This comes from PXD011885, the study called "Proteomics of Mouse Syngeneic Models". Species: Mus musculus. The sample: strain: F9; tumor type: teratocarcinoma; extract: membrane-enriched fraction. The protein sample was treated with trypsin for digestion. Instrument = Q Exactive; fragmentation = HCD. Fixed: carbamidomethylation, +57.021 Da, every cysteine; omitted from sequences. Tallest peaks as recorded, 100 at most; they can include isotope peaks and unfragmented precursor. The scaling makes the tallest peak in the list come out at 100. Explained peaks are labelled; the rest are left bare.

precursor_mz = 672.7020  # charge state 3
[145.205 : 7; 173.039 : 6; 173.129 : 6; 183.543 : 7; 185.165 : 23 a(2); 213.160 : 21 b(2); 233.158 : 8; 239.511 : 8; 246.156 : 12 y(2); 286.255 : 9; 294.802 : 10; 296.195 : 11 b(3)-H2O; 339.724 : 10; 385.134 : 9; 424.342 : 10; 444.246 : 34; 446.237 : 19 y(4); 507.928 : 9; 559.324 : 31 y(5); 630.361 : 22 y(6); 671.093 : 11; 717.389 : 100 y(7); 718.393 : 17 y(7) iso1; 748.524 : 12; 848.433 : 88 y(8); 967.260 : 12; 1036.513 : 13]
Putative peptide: VLTVTAVQENLMSALAEAR, probability 0.90
Modifications: none; Chemical formula: C86H150N24O29S; Theoretical neutral mass: 2015.0721 Da; Explained intensity: 66%; Organism: Mus musculus; Precursor neutral mass: 2015.084 Da; Order taken from the database: V1-L2, T3-L11, A16-E17, A18-R19